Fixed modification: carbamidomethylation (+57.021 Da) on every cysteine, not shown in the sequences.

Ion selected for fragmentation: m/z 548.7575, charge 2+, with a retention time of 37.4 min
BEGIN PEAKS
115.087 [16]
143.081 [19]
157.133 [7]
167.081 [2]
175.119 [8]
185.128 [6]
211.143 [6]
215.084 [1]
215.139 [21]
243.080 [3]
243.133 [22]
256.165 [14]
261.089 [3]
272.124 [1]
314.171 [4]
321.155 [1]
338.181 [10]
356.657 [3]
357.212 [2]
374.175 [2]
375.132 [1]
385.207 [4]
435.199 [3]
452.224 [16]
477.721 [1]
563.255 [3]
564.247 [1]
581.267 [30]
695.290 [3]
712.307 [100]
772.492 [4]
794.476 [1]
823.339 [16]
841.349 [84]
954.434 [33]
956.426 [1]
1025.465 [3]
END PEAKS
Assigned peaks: 175.119 y1 +R | 338.181 y2 +Y | 452.224 y3 +N | 581.267 y4 +Q[+0.9840] | 712.307 y5 +M | 356.657 y5^2+ | 841.349 y6 +E | 954.434 y7 +L | 477.721 y7^2+ | 1025.465 y8 +A | 143.081 b2 +AA | 256.165 b3 +L | 385.207 b4 +E | 321.155 y2-NH3 | 435.199 y3-NH3 | 563.255 y4-H2O | 823.339 y6-H2O | 115.087 a2 | 357.212 a4 | 157.133 int. AL-CO | 185.128 int. AL | 215.139 int. LE-CO | 243.080 int. EM-H2O | 243.133 int. LE | 261.089 int. EM | 314.171 int. ALE | 374.175 int. LEM | 375.132 int. MQ[+0.9840]N
Best match: AALEMQ[+0.9840]NYR (confidence 0.98)
Modified residues: deamidation on Q6
Formula: C46H73N13O16S
Theoretical neutral mass: 1095.5019 Da
Bonds covered: 8 of 8

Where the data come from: This sample is of Homo sapiens origin. Digestion was done with trypsin. Fragmented using HCD.